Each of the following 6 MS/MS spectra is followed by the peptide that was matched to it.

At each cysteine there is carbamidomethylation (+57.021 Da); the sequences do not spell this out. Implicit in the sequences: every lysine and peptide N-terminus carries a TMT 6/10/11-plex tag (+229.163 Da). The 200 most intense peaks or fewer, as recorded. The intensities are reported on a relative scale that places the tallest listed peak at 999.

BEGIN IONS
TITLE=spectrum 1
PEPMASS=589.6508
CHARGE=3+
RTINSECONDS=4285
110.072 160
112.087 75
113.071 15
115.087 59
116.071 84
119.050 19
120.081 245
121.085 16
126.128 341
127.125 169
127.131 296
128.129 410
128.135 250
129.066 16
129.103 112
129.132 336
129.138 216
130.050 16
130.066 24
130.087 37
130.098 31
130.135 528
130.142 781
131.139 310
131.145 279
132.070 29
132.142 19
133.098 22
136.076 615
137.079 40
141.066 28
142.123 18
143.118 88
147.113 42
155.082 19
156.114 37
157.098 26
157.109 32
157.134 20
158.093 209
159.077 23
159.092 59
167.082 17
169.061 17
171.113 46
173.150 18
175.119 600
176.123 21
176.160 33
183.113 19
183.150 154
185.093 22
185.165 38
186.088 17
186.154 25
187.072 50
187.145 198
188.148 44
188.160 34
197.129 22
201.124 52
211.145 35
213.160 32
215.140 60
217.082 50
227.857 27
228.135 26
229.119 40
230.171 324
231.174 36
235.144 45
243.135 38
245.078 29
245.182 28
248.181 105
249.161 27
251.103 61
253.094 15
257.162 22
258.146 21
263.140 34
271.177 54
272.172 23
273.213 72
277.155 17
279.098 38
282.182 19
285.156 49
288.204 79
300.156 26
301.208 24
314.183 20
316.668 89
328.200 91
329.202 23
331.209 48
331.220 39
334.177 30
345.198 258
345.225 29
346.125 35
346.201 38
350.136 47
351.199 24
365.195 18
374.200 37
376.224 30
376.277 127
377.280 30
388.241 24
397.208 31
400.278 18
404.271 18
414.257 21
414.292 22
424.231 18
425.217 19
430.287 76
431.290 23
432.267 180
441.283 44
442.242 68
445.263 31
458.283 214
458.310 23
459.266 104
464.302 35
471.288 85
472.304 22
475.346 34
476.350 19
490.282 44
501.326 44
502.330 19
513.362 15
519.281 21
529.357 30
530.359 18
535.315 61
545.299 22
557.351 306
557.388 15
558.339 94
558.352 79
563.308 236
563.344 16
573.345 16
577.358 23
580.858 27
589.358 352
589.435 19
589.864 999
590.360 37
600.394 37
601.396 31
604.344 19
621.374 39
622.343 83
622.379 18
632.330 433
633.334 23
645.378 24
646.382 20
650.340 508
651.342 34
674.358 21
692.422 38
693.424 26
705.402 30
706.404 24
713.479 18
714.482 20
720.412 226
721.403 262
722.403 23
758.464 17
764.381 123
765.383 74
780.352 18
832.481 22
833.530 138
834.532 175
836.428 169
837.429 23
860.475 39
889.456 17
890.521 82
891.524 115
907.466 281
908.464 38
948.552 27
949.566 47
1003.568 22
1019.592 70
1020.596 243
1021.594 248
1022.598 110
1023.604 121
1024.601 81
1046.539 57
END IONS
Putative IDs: {"TTMSPIADYVQGVR": "99%"}
Ions assigned: 112.09 -> imm(R-NH3), 126.13 -> reporter ion, 127.13 -> reporter ion, 127.13 -> reporter ion, 128.13 -> reporter ion, 128.14 -> reporter ion, 129.13 -> reporter ion, 129.14 -> reporter ion, 130.14 -> reporter ion, 130.14 -> reporter ion, 131.14 -> reporter ion, 131.15 -> reporter ion, 132.14 -> reporter ion M+1, 136.08 -> imm(Y), 137.08 -> imm(Y) M+1, 157.11 -> y1-H2O, 158.09 -> y1-NH3, 175.12 -> y1, 176.12 -> y1 M+1, 230.17 -> tag ion, 231.17 -> tag ion M+1, 257.16 -> y2-NH3, 282.18 -> PIA internal, 285.16 -> VQG internal, 300.16 -> IAD internal, 314.18 -> y3-NH3, 331.21 -> y3, 331.22 -> b1, 350.14 -> ADY internal, 397.21 -> PIAD internal, 404.27 -> a2, 414.26 -> b2-H2O, 432.27 -> b2, 442.24 -> y4-NH3, 459.27 -> y4, 535.32 -> a3, 545.30 -> b3-H2O, 558.34 -> y5, 563.31 -> b3, 622.34 -> a4, 632.33 -> b4-H2O, 633.33 -> b4-H2O M+1, 650.34 -> b4, 651.34 -> b4 M+1, 721.40 -> y6, 722.40 -> y6 M+1, 832.48 -> a6, 836.43 -> y7, 837.43 -> y7 M+1, 860.48 -> b6, 889.46 -> y8-H2O, 907.47 -> y8, 908.46 -> y8 M+1, 1046.54 -> b8

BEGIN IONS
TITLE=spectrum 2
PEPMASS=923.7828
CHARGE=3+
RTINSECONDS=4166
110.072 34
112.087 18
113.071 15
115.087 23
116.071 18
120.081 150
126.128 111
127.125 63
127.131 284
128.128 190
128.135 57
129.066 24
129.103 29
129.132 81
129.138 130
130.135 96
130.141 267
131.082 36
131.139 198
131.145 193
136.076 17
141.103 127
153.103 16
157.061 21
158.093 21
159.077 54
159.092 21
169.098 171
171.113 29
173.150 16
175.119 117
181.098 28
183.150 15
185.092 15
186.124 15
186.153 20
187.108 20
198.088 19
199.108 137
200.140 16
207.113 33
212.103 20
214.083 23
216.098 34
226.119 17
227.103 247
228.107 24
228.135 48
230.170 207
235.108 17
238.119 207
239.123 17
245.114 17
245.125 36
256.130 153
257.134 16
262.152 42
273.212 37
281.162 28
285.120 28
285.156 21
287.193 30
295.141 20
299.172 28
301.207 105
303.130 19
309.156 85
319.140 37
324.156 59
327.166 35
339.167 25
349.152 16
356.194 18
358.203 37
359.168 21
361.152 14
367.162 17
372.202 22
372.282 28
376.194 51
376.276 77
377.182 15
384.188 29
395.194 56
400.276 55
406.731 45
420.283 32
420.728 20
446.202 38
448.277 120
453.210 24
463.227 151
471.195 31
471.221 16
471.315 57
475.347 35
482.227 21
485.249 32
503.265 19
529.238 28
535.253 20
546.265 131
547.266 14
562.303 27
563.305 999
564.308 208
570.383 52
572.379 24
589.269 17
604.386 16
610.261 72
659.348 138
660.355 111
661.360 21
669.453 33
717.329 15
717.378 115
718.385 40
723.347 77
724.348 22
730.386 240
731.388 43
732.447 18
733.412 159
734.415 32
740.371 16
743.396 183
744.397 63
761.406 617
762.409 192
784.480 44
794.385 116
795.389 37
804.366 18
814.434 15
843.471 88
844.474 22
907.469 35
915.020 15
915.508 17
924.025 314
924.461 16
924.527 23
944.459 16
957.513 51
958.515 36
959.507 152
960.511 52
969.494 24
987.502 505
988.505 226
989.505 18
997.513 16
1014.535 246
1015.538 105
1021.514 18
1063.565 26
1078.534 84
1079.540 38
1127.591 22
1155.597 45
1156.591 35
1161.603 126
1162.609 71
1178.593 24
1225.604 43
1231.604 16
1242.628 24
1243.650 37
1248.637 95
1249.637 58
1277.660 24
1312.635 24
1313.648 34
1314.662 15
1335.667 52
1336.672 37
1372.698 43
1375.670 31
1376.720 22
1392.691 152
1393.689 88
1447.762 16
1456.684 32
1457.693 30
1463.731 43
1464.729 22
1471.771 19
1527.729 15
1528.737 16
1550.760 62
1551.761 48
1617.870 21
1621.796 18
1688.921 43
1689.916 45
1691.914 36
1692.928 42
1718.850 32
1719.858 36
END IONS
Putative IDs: {"AFDPTPEPASAGSSFGNLALM[Oxidation]SNSR": "99%"}
Ions assigned: 112.09 -> imm(R-NH3), 120.08 -> imm(F), 126.13 -> reporter ion, 127.13 -> reporter ion, 127.13 -> reporter ion, 128.13 -> reporter ion, 128.14 -> reporter ion, 129.07 -> AG internal, 129.13 -> reporter ion, 129.14 -> reporter ion, 130.14 -> reporter ion, 130.14 -> reporter ion, 131.08 -> AS-CO internal, 131.14 -> reporter ion, 131.15 -> reporter ion, 141.10 -> PA-CO internal, 158.09 -> y1-NH3, 159.08 -> AS internal, 169.10 -> PA internal, 171.11 -> PT-CO internal, 175.12 -> y1, 181.10 -> PT-H2O internal, 198.09 -> SAG-H2O internal, 199.11 -> PT internal, 200.14 -> NL-CO internal, 207.11 -> SF-CO internal, 216.10 -> SAG internal, 227.10 -> PE internal, 228.11 -> PE internal M+1, 228.14 -> NL internal, 230.17 -> tag ion, 235.11 -> SF internal, 238.12 -> PAS-H2O internal, 239.12 -> PAS-H2O internal M+1, 245.13 -> y2-NH3, 256.13 -> PAS internal, 257.13 -> PAS internal M+1, 262.15 -> y2, 273.21 -> a1, 285.16 -> GNL internal, 299.17 -> NLA internal, 301.21 -> b1, 303.13 -> SAGS internal, 319.14 -> FGN internal, 324.16 -> PEP internal, 327.17 -> PASA internal, 356.19 -> GNLA internal, 359.17 -> y3-NH3, 376.19 -> y3, 384.19 -> PASAG internal, 395.19 -> PEPA internal, 420.28 -> a2, 446.20 -> y4-NH3, 448.28 -> b2, 463.23 -> y4, 471.22 -> PASAGS internal, 482.23 -> PEPAS internal, 546.27 -> y5-CH4SO, 547.27 -> y5-CH4SO M+1, 563.31 -> b3, 564.31 -> b3 M+1, 610.26 -> y5, 659.35 -> y6-CH4SO, 660.36 -> y6-CH4SO M+1, 661.36 -> y6-CH4SO M+2, 723.35 -> y6, 724.35 -> y6 M+1, 730.39 -> y7-CH4SO, 731.39 -> y7-CH4SO M+1, 733.41 -> a5, 734.42 -> a5 M+1, 743.40 -> b5-H2O, 744.40 -> b5-H2O M+1, 761.41 -> b5, 762.41 -> b5 M+1, 794.39 -> y7, 795.39 -> y7 M+1, 843.47 -> y8-CH4SO, 844.47 -> y8-CH4SO M+1, 907.47 -> y8, 957.51 -> y9-CH4SO, 958.52 -> y9-CH4SO M+1, 959.51 -> a7, 960.51 -> a7 M+1, 969.49 -> b7-H2O, 987.50 -> b7, 988.51 -> b7 M+1, 989.51 -> b7 M+2, 1014.54 -> y10-CH4SO, 1015.54 -> y10-CH4SO M+1, 1021.51 -> y9, 1078.53 -> y10, 1079.54 -> y10 M+1, 1127.59 -> a9, 1155.60 -> b9, 1156.59 -> b9 M+1, 1161.60 -> y11-CH4SO, 1162.61 -> y11-CH4SO M+1, 1225.60 -> y11, 1242.63 -> b10, 1248.64 -> y12-CH4SO, 1249.64 -> y12-CH4SO M+1, 1312.64 -> y12, 1313.65 -> y12 M+1, 1314.66 -> y12 M+2, 1335.67 -> y13-CH4SO, 1336.67 -> y13-CH4SO M+1, 1392.69 -> y14-CH4SO, 1393.69 -> y14-CH4SO M+1, 1456.68 -> y14, 1457.69 -> y14 M+1, 1463.73 -> y15-CH4SO, 1464.73 -> y15-CH4SO M+1, 1527.73 -> y15, 1528.74 -> y15 M+1, 1550.76 -> y16-CH4SO, 1551.76 -> y16-CH4SO M+1, 1621.80 -> y17-CH4SO, 1718.85 -> y18-CH4SO, 1719.86 -> y18-CH4SO M+1

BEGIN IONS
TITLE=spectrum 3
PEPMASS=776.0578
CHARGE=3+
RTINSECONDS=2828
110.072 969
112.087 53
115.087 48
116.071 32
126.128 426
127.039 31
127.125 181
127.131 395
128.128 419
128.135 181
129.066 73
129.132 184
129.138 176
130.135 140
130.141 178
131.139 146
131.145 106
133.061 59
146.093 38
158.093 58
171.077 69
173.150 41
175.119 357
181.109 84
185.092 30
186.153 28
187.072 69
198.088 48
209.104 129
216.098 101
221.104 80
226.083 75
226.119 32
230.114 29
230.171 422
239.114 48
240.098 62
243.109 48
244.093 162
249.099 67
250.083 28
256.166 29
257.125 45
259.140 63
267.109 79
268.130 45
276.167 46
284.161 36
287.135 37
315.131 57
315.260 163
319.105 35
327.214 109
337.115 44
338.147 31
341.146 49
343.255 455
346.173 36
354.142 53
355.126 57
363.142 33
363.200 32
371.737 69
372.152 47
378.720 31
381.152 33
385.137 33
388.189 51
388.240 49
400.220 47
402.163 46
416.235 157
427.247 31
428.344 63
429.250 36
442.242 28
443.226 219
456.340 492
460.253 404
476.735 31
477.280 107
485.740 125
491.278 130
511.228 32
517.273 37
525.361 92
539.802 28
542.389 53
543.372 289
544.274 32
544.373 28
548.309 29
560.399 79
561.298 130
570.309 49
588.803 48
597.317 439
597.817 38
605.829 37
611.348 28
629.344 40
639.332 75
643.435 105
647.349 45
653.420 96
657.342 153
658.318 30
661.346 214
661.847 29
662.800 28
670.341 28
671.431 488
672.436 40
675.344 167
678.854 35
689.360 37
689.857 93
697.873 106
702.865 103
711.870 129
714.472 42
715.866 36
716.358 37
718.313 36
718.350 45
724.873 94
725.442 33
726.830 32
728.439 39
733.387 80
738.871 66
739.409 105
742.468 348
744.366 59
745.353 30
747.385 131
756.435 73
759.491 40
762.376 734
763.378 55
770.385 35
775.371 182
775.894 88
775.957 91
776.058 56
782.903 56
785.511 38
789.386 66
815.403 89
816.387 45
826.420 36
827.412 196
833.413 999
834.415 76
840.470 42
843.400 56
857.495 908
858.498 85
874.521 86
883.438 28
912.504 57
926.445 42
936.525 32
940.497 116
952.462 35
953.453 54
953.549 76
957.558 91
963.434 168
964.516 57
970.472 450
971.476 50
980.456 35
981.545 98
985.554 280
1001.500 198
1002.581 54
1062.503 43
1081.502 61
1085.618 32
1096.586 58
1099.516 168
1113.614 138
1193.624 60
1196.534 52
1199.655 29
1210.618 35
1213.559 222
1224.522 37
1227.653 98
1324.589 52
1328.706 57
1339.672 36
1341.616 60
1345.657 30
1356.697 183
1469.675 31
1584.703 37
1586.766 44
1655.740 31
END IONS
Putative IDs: {"LISQADQQNEHASNTPSTR": "99%"}
Ions assigned: 110.07 -> imm(H), 112.09 -> imm(R-NH3), 126.13 -> reporter ion, 127.13 -> reporter ion, 127.13 -> reporter ion, 128.13 -> reporter ion, 128.14 -> reporter ion, 129.13 -> reporter ion, 129.14 -> reporter ion, 130.14 -> reporter ion, 130.14 -> reporter ion, 131.14 -> reporter ion, 131.15 -> reporter ion, 158.09 -> y1-NH3, 175.12 -> y1, 181.11 -> HA-CO internal, 185.09 -> PS internal, 187.07 -> AD internal, 198.09 -> SQ-H2O internal, 209.10 -> HA internal, 216.10 -> SQ internal, 230.17 -> tag ion, 239.11 -> EH-CO internal, 243.11 -> QN internal, 244.09 -> DQ internal, 249.10 -> EH-H2O internal, 257.13 -> QQ internal, 259.14 -> y2-NH3, 267.11 -> EH internal, 276.17 -> y2, 287.14 -> SQA internal, 315.13 -> QAD internal, 315.26 -> a1, 338.15 -> EHA internal, 343.26 -> b1, 346.17 -> y3-NH3, 363.14 -> NEH-H2O internal, 363.20 -> y3, 372.15 -> DQQ internal, 381.15 -> NEH internal, 400.22 -> ISQA internal, 402.16 -> SQAD internal, 428.34 -> a2, 442.24 -> y4-H2O, 443.23 -> y4-NH3, 456.34 -> b2, 460.25 -> y4, 476.74 -> y9-H2O++, 485.74 -> y9++, 525.36 -> b3-H2O, 543.37 -> b3, 544.27 -> y5-NH3, 544.37 -> b3 M+1, 561.30 -> y5, 643.44 -> a4, 653.42 -> b4-H2O, 658.32 -> y6-NH3, 662.80 -> y12-NH3++, 671.43 -> b4, 672.44 -> b4 M+1, 675.34 -> y6, 714.47 -> a5, 725.44 -> b5-NH3, 726.83 -> y13-NH3++, 738.87 -> b11-NH3++, 742.47 -> b5, 744.37 -> y7-H2O, 745.35 -> y7-NH3, 747.39 -> b11++, 762.38 -> y7, 763.38 -> y7 M+1, 770.39 -> prec-NH3+++, 776.06 -> prec+++, 782.90 -> b12++, 815.40 -> y8-H2O, 816.39 -> y8-NH3, 826.42 -> b13++, 833.41 -> y8, 834.42 -> y8 M+1, 840.47 -> b6-NH3, 857.50 -> b6, 858.50 -> b6 M+1, 883.44 -> b14++, 952.46 -> y9-H2O, 953.45 -> y9-NH3, 957.56 -> a7, 970.47 -> y9, 971.48 -> y9 M+1, 985.55 -> b7, 1081.50 -> y10-H2O, 1085.62 -> a8, 1096.59 -> b8-NH3, 1099.52 -> y10, 1113.61 -> b8, 1196.53 -> y11-NH3, 1199.66 -> a9, 1213.56 -> y11, 1227.65 -> b9, 1324.59 -> y12-NH3, 1328.71 -> a10, 1339.67 -> b10-NH3, 1341.62 -> y12, 1356.70 -> b10, 1469.68 -> y13, 1584.70 -> y14, 1655.74 -> y15

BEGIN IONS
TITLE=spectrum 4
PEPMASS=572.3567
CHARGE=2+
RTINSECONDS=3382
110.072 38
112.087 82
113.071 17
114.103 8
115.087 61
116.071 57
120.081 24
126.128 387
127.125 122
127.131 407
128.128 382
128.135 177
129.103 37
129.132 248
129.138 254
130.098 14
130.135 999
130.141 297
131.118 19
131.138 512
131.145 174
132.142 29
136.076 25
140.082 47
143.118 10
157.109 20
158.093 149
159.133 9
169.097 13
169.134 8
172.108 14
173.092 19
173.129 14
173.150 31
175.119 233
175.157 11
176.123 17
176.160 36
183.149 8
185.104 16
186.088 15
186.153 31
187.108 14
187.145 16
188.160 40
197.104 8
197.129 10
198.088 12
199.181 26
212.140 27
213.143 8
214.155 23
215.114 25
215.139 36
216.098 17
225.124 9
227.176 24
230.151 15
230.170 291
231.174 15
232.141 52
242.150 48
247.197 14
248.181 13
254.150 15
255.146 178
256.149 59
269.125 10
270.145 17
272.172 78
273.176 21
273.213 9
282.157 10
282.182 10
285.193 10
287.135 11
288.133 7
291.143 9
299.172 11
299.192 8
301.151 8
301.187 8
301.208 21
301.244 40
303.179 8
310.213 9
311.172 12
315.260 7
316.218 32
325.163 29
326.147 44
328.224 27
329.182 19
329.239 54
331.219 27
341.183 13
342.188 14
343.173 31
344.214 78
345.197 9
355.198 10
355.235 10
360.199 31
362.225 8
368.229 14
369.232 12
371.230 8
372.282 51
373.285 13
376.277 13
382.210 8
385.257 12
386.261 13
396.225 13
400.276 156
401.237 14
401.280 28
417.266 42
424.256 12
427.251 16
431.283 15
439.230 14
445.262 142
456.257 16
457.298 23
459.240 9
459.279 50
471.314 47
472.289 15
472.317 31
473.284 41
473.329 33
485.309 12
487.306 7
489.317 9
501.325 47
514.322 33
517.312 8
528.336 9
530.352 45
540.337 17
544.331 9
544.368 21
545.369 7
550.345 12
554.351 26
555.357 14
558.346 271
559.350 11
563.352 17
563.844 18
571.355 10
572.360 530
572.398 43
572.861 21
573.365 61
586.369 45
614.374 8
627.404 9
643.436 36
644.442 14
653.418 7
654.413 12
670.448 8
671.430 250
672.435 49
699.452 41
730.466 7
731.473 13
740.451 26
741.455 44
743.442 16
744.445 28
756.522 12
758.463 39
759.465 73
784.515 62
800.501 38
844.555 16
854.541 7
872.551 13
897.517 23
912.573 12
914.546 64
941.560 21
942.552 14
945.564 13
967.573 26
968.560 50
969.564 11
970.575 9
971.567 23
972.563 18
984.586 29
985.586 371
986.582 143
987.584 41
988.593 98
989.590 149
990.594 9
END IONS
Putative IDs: {"NTLLLQGR": "99%"}
Ions assigned: 112.09 -> imm(R-NH3), 126.13 -> reporter ion, 127.13 -> reporter ion, 127.13 -> reporter ion, 128.13 -> reporter ion, 128.14 -> reporter ion, 129.13 -> reporter ion, 129.14 -> reporter ion, 130.14 -> reporter ion, 130.14 -> reporter ion, 131.14 -> reporter ion, 131.15 -> reporter ion, 132.14 -> reporter ion M+1, 157.11 -> y1-H2O, 158.09 -> y1-NH3, 175.12 -> y1, 176.12 -> y1 M+1, 215.11 -> y2-NH3, 230.17 -> tag ion, 231.17 -> tag ion M+1, 232.14 -> y2, 299.17 -> LQG internal, 310.21 -> TLL-H2O internal, 316.22 -> a1, 328.22 -> TLL internal, 342.19 -> y3-H2O, 343.17 -> y3-NH3, 344.21 -> b1, 355.24 -> LLQ internal, 360.20 -> y3, 417.27 -> a2, 427.25 -> b2-H2O, 445.26 -> b2, 456.26 -> y4-NH3, 473.28 -> y4, 530.35 -> a3, 540.34 -> b3-H2O, 558.35 -> b3, 559.35 -> b3 M+1, 563.35 -> prec-H2O++, 563.84 -> prec-NH3++, 572.36 -> prec++, 572.86 -> prec++ M+1, 586.37 -> y5, 643.44 -> a4, 644.44 -> a4 M+1, 653.42 -> b4-H2O, 671.43 -> b4, 672.44 -> b4 M+1, 699.45 -> y6, 756.52 -> a5, 784.52 -> b5, 800.50 -> y7, 912.57 -> b6

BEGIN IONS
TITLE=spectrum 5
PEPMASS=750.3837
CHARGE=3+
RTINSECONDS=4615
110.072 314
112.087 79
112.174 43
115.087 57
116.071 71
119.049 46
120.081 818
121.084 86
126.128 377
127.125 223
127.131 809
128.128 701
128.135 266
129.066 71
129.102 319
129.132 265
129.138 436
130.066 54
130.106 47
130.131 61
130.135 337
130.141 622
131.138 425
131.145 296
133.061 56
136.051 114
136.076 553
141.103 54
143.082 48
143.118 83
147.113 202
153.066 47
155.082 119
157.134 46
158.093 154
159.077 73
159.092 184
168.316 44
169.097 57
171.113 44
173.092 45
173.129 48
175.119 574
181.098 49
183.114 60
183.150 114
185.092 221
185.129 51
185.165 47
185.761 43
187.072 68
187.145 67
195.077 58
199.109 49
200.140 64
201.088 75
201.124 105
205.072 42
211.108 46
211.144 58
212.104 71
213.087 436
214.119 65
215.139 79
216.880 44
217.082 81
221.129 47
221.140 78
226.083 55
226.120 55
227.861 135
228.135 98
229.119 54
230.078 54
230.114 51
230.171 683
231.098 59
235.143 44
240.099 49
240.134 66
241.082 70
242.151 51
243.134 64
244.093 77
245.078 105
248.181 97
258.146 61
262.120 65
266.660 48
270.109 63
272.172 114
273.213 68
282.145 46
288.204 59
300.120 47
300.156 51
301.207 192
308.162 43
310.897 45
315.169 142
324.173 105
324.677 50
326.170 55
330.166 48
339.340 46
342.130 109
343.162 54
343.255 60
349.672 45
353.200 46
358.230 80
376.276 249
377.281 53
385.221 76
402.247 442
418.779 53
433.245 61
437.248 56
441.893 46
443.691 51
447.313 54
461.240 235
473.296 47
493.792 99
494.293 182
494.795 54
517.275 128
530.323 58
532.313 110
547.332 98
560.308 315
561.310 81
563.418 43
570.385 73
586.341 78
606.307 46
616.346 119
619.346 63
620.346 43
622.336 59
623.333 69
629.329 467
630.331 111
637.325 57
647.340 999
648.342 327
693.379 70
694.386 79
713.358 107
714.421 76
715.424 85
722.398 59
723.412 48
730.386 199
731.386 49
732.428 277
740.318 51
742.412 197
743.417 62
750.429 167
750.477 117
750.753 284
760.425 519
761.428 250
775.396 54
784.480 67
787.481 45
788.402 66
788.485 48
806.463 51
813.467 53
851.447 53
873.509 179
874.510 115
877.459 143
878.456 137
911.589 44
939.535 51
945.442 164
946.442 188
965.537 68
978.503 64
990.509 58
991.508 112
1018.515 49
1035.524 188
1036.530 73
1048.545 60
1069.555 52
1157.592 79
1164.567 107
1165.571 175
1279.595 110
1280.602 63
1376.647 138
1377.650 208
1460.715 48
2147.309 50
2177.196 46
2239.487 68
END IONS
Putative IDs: {"ACVSILPDEGTFNVDNIR": "99%"}
Ions assigned: 112.09 -> imm(R-NH3), 120.08 -> imm(F), 121.08 -> imm(F) M+1, 126.13 -> reporter ion, 127.13 -> reporter ion, 127.13 -> reporter ion, 128.13 -> reporter ion, 128.14 -> reporter ion, 129.13 -> reporter ion, 129.14 -> reporter ion, 130.13 -> reporter ion, 130.14 -> reporter ion, 130.14 -> reporter ion, 131.14 -> reporter ion, 131.15 -> reporter ion, 158.09 -> y1-NH3, 159.08 -> GT internal, 173.13 -> SI-CO internal, 175.12 -> y1, 183.11 -> SI-H2O internal, 183.15 -> LP-CO internal, 185.09 -> PD-CO internal, 187.07 -> EG internal, 200.14 -> NI-CO internal, 201.12 -> SI internal, 211.14 -> LP internal, 213.09 -> PD internal, 214.12 -> NV internal, 217.08 -> DE-CO internal, 228.14 -> NI internal, 230.08 -> DN internal, 230.17 -> tag ion, 245.08 -> DE internal, 262.12 -> FN internal, 273.21 -> a1, 288.20 -> y2, 301.21 -> b1, 326.17 -> LPD internal, 342.13 -> PDE internal, 343.16 -> DNI internal, 385.22 -> y3-NH3, 402.25 -> y3, 433.25 -> a2, 461.24 -> b2, 517.28 -> y4, 532.31 -> a3, 560.31 -> b3, 561.31 -> b3 M+1, 616.35 -> y5, 619.35 -> a4, 620.35 -> a4 M+1, 629.33 -> b4-H2O, 630.33 -> b4-H2O M+1, 647.34 -> b4, 648.34 -> b4 M+1, 713.36 -> y6-NH3, 730.39 -> y6, 731.39 -> y6 M+1, 732.43 -> a5, 742.41 -> b5-H2O, 743.42 -> b5-H2O M+1, 760.43 -> b5, 761.43 -> b5 M+1, 873.51 -> b6, 874.51 -> b6 M+1, 877.46 -> y7, 878.46 -> y7 M+1, 978.50 -> y8, 1035.52 -> y9, 1036.53 -> y9 M+1, 1164.57 -> y10, 1279.60 -> y11, 1280.60 -> y11 M+1, 1376.65 -> y12, 1377.65 -> y12 M+1

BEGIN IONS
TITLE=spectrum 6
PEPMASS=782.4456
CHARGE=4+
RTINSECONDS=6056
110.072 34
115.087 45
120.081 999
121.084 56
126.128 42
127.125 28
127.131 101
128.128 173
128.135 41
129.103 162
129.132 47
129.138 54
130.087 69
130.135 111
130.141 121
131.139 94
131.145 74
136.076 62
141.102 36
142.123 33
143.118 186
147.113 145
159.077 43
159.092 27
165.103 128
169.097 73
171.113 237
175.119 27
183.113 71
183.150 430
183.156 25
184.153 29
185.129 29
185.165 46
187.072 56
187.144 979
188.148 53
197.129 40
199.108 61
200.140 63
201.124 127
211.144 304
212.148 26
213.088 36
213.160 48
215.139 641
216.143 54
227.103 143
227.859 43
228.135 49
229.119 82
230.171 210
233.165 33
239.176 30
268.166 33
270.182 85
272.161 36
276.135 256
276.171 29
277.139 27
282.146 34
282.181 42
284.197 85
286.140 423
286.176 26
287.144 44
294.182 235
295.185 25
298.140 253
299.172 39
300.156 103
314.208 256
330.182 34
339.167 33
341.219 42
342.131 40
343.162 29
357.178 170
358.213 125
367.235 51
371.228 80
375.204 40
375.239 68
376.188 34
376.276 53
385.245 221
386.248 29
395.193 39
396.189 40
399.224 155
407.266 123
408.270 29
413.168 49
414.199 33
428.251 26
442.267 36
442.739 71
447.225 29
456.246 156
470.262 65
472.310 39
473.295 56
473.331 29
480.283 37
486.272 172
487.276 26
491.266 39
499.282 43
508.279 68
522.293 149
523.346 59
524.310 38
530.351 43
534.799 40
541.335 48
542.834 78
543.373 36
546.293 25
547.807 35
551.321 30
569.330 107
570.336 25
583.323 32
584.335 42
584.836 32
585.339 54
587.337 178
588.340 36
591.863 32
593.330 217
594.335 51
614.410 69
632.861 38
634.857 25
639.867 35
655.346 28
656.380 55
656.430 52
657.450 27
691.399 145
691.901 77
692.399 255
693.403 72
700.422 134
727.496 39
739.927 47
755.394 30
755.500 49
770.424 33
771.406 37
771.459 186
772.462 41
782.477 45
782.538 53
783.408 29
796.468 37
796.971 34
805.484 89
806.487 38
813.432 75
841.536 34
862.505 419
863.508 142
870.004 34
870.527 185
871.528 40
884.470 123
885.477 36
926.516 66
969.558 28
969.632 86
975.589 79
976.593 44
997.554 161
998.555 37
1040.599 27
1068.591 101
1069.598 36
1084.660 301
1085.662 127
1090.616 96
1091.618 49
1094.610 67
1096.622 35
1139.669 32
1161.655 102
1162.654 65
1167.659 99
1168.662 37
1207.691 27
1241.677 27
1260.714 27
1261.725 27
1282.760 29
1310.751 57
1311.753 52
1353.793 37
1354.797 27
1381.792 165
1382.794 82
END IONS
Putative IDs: {"HWHQMLSSLRKPVAMWHVLRR": "90%"}
Ions assigned: 110.07 -> imm(H), 126.13 -> reporter ion, 127.13 -> reporter ion, 127.13 -> reporter ion, 128.13 -> reporter ion, 128.14 -> reporter ion, 129.13 -> reporter ion, 129.14 -> reporter ion, 130.14 -> reporter ion, 130.14 -> reporter ion, 131.14 -> reporter ion, 131.15 -> reporter ion, 159.09 -> imm(W), 175.12 -> y1, 230.17 -> tag ion, 367.24 -> b1, 499.28 -> y7++, 534.80 -> y8++, 541.34 -> y11+++, 543.37 -> y4, 584.34 -> y9++, 584.84 -> y9++ M+1, 632.86 -> y10++, 997.55 -> y7, 998.56 -> y7 M+1, 1068.59 -> y8, 1069.60 -> y8 M+1, 1167.66 -> y9, 1168.66 -> y9 M+1

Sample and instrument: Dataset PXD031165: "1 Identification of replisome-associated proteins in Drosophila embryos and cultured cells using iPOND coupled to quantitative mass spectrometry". The sample originates from Drosophila melanogaster. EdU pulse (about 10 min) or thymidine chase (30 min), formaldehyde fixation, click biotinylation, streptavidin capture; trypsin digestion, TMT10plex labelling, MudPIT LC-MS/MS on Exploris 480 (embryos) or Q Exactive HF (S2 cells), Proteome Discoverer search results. Sample conditions: extract: iPOND streptavidin pull-down of EdU-labelled nascent chromatin; multiplexed conditions: EdU pulse and thymidine chase replicates. The digest was prepared with trypsin. The peptide ions were fragmented by HCD.